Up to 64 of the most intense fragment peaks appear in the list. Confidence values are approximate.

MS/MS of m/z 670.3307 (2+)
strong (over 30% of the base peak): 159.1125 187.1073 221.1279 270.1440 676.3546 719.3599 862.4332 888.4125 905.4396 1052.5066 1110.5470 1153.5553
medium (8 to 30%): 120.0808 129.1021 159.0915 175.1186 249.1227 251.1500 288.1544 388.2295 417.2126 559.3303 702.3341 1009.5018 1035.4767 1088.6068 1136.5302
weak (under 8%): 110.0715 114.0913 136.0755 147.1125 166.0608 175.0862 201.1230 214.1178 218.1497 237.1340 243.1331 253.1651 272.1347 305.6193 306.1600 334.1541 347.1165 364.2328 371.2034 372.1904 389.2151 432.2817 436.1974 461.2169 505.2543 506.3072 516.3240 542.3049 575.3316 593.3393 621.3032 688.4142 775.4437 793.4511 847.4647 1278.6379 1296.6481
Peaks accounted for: immonium F 120.08, immonium W 159.09, a2 159.11, y1 175.12, b2 187.11, VT internal 201.12, VN internal 214.12, TF-CO internal 221.13, TF internal 249.12, b3-H2O 270.14, y2-NH3 272.13, b3 288.15, FW-CO internal 306.16, FW internal 334.15, WC(cam) internal 347.12, y3-NH3 371.20, y3 388.23, b4-H2O 417.21, y4-NH3 542.30, y4 559.33, b5 621.30, y5-NH3 702.33, y5 719.36, y6-NH3 888.41, y6 905.44, y7-NH3 1035.48, y7 1052.51, y8-NH3 1136.53, y8 1153.56
Plausible peptides:
1. SVTFWC(cam)K(carb)VNR | 0.90
Precursor mass error: -2.6 ppm | Share of listed intensity explained: 69% | Bond coverage: 7 of 9 | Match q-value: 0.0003 | Precursor neutral mass: 1338.647 Da | Order taken from the database: S1-V2, V8-N9

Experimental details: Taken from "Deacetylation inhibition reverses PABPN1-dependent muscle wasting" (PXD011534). The sample under study is from Mus musculus. Experimental condition: genotype: PABPN1 knockdown (shRNA); extract: acetyl-lysine peptide enrichment. The proteins were cleaved with trypsin. The data come from Q Exactive.